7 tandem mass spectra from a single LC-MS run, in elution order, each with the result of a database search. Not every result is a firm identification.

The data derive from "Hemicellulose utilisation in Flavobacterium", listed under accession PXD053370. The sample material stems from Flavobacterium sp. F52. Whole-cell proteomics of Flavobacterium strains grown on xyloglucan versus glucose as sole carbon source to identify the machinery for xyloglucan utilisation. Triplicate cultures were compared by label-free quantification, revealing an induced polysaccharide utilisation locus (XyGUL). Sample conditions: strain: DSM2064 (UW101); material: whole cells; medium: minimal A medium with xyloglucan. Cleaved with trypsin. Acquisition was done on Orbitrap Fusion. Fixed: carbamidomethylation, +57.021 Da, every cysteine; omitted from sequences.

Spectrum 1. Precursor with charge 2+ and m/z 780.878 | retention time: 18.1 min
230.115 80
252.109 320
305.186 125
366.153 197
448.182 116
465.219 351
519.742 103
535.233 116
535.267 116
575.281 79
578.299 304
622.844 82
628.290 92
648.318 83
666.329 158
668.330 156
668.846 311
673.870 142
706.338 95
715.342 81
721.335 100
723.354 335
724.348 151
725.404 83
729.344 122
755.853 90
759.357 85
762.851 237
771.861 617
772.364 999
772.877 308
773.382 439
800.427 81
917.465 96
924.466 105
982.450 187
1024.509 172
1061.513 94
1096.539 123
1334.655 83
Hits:
  NHNVIFENSAEASK with an M+1 precursor | 80%
Matched peaks:
230.115 80 unknown
252.109 320 b2
305.186 125 y3
366.153 197 b3
448.182 116 unknown
465.219 351 b4
519.742 103 b9-NH3^2
535.233 116 unknown
535.267 116 unknown
575.281 79 unknown
578.299 304 b5
622.844 82 unknown
628.290 92 b11^2
648.318 83 unknown
666.329 158 unknown
668.330 156 unknown
668.846 311 unknown
673.870 142 unknown
706.338 95 y7
715.342 81 unknown
721.335 100 unknown
723.354 335 y13^2
724.348 151 unknown
725.404 83 unknown
729.344 122 unknown
755.853 90 unknown
759.357 85 unknown
762.851 237 unknown
771.861 617 parent-NH3^2
772.364 999 parent-NH3^2 M+1
772.877 308 unknown
773.382 439 unknown
800.427 81 unknown
917.465 96 unknown
924.466 105 unknown
982.450 187 y9
1024.509 172 unknown
1061.513 94 unknown
1096.539 123 unknown
1334.655 83 unknown

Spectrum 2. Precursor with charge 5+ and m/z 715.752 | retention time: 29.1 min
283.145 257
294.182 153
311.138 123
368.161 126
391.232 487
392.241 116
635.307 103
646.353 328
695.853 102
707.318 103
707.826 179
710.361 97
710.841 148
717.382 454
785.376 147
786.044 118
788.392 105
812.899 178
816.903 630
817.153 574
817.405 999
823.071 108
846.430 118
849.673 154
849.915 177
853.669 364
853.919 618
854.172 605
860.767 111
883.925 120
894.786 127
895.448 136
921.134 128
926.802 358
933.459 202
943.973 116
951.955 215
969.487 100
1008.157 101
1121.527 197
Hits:
  YFDENKPTLLLNSHHDTVRPNQAYTNDPFK | 90%
Matched peaks:
283.145 257 a2
294.182 153 y2
311.138 123 b2
368.161 126 unknown
391.232 487 y3
392.241 116 unknown
635.307 103 unknown
646.353 328 unknown
695.853 102 unknown
707.318 103 unknown
707.826 179 unknown
710.361 97 unknown
710.841 148 unknown
717.382 454 unknown
785.376 147 y20^3
786.044 118 unknown
788.392 105 unknown
812.899 178 unknown
816.903 630 y14-H2O^2
817.153 574 unknown
817.405 999 y14-NH3^2
823.071 108 y21^3
846.430 118 unknown
849.673 154 unknown
849.915 177 unknown
853.669 364 unknown
853.919 618 unknown
854.172 605 unknown
860.767 111 y22^3
883.925 120 unknown
894.786 127 unknown
895.448 136 unknown
921.134 128 unknown
926.802 358 y24^3
933.459 202 unknown
943.973 116 unknown
951.955 215 y16^2
969.487 100 unknown
1008.157 101 unknown
1121.527 197 unknown

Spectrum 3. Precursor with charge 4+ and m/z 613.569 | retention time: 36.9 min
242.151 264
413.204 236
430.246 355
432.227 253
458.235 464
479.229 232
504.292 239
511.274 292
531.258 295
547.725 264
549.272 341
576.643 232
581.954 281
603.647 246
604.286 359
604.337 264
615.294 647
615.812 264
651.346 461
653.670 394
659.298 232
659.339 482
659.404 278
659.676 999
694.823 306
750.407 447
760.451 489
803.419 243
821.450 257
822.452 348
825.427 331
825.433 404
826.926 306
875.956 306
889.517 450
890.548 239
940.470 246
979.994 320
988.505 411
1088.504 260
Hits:
  LQSFPEVDKGEWFQTAEAIKK | 90%
Matched peaks:
242.151 264 b2
413.204 236 unknown
430.246 355 unknown
432.227 253 unknown
458.235 464 b4-H2O
479.229 232 unknown
504.292 239 unknown
511.274 292 unknown
531.258 295 unknown
547.725 264 unknown
549.272 341 unknown
576.643 232 unknown
581.954 281 unknown
603.647 246 unknown
604.286 359 unknown
604.337 264 unknown
615.294 647 unknown
615.812 264 unknown
651.346 461 unknown
653.670 394 unknown
659.298 232 unknown
659.339 482 y17^3
659.404 278 y6
659.676 999 y17^3 M+1
694.823 306 unknown
750.407 447 unknown
760.451 489 y7
803.419 243 unknown
821.450 257 unknown
822.452 348 unknown
825.427 331 unknown
825.433 404 unknown
826.926 306 unknown
875.956 306 unknown
889.517 450 unknown
890.548 239 unknown
940.470 246 unknown
979.994 320 y17-NH3^2
988.505 411 y17^2
1088.504 260 unknown

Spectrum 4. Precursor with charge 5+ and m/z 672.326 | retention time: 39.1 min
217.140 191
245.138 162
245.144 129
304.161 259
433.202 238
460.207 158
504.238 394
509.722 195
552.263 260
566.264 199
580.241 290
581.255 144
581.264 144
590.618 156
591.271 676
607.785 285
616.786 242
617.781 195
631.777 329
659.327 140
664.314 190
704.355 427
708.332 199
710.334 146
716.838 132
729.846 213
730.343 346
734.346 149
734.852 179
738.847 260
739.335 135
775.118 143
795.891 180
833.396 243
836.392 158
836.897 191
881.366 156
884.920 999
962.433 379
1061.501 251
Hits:
  MIASLHDENNHITIPGFYDKVEELSAEER | 90%
Matched peaks:
217.140 191 a2
245.138 162 unknown
245.144 129 unknown
304.161 259 y2
433.202 238 y3
460.207 158 unknown
504.238 394 y4
509.722 195 unknown
552.263 260 unknown
566.264 199 unknown
580.241 290 int. PGFYD
581.255 144 unknown
581.264 144 unknown
590.618 156 unknown
591.271 676 y5
607.785 285 unknown
616.786 242 unknown
617.781 195 unknown
631.777 329 b11^2
659.327 140 unknown
664.314 190 unknown
704.355 427 y6
708.332 199 int. PGFYDK
710.334 146 unknown
716.838 132 unknown
729.846 213 b13-H2O^2
730.343 346 b13-H2O^2 M+1
734.346 149 y12^2
734.852 179 y12^2 M+1
738.847 260 b13^2
739.335 135 unknown
775.118 143 unknown
795.891 180 unknown
833.396 243 y7
836.392 158 y14^2
836.897 191 y14^2 M+1
881.366 156 unknown
884.920 999 y15^2
962.433 379 y8
1061.501 251 y9

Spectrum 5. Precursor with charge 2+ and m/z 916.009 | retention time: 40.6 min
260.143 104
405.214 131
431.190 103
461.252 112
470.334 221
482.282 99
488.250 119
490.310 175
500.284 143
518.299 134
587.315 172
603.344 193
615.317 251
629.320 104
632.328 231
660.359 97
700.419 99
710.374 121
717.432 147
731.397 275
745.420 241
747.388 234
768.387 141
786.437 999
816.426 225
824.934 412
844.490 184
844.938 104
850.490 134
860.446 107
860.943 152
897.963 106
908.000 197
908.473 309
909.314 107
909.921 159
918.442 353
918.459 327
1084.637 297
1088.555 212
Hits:
  MKPNLYPLQFEPILK | 90%
Matched peaks:
260.143 104 b2
405.214 131 unknown
431.190 103 unknown
461.252 112 unknown
470.334 221 y4
482.282 99 unknown
488.250 119 int. PNLY
490.310 175 unknown
500.284 143 unknown
518.299 134 unknown
587.315 172 unknown
603.344 193 unknown
615.317 251 int. PLQFE
629.320 104 unknown
632.328 231 unknown
660.359 97 unknown
700.419 99 unknown
710.374 121 unknown
717.432 147 unknown
731.397 275 unknown
745.420 241 unknown
747.388 234 b6
768.387 141 unknown
786.437 999 y13^2
816.426 225 unknown
824.934 412 unknown
844.490 184 unknown
844.938 104 unknown
850.490 134 y14^2
860.446 107 unknown
860.943 152 unknown
897.963 106 unknown
908.000 197 unknown
908.473 309 unknown
909.314 107 unknown
909.921 159 unknown
918.442 353 unknown
918.459 327 unknown
1084.637 297 y9
1088.555 212 unknown
Likely co-fragmented peptide: LALGYNLDELQNQITK, charge 2, m/z 916.99; its peaks: 518.299 = b5; 603.344 = y5; 745.420 = b7; 844.490 = y7; 860.446 = b8; 1088.555 = y9

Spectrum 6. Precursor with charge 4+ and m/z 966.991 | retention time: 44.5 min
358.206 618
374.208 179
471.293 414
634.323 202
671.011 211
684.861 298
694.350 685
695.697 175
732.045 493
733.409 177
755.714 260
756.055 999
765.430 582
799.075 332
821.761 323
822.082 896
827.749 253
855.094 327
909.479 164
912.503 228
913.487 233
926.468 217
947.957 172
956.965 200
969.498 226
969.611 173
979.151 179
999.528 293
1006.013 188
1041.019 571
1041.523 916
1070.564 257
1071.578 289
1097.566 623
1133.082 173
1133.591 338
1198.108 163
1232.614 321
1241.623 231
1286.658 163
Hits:
  MPVNPSVHQPMGLLHGGASVALAESVGSAASFFFINPK | 90%
Matched peaks:
358.206 618 y3
374.208 179 unknown
471.293 414 y4
634.323 202 y12-H2O^2
671.011 211 unknown
684.861 298 unknown
694.350 685 b21^3
695.697 175 unknown
732.045 493 b22^3
733.409 177 unknown
755.714 260 unknown
756.055 999 unknown
765.430 582 y6
799.075 332 unknown
821.761 323 unknown
822.082 896 unknown
827.749 253 b25^3
855.094 327 unknown
909.479 164 unknown
912.503 228 y7
913.487 233 unknown
926.468 217 unknown
947.957 172 unknown
956.965 200 unknown
969.498 226 y19-NH3^2
969.611 173 unknown
979.151 179 unknown
999.528 293 y8
1006.013 188 unknown
1041.019 571 b21^2
1041.523 916 b21^2 M+1
1070.564 257 y9
1071.578 289 unknown
1097.566 623 b22^2
1133.082 173 b23^2
1133.591 338 b23^2 M+1
1198.108 163 unknown
1232.614 321 b25-NH3^2
1241.623 231 unknown
1286.658 163 unknown

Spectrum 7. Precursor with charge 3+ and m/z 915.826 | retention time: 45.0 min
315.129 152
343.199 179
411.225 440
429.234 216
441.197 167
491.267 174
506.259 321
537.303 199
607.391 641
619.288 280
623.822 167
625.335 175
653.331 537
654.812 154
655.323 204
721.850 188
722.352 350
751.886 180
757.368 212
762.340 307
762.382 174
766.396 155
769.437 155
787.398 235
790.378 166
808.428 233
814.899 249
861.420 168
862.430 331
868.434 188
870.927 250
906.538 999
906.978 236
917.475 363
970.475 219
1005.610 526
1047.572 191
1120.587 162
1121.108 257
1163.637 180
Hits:
  DKVYFPGYVMIEANLVGEIPHIIK | 90%
Matched peaks:
315.129 152 int. EAN
343.199 179 b3
411.225 440 unknown
429.234 216 unknown
441.197 167 unknown
491.267 174 unknown
506.259 321 b4
537.303 199 unknown
607.391 641 y5
619.288 280 unknown
623.822 167 unknown
625.335 175 a5
653.331 537 b5
654.812 154 unknown
655.323 204 unknown
721.850 188 b12^2
722.352 350 unknown
751.886 180 unknown
757.368 212 b13^2
762.340 307 unknown
762.382 174 unknown
766.396 155 unknown
769.437 155 unknown
787.398 235 unknown
790.378 166 b7-NH3
808.428 233 unknown
814.899 249 unknown
861.420 168 unknown
862.430 331 b15-NH3^2
868.434 188 unknown
870.927 250 b15^2
906.538 999 y8
906.978 236 unknown
917.475 363 unknown
970.475 219 b8
1005.610 526 y9
1047.572 191 unknown
1120.587 162 unknown
1121.108 257 unknown
1163.637 180 unknown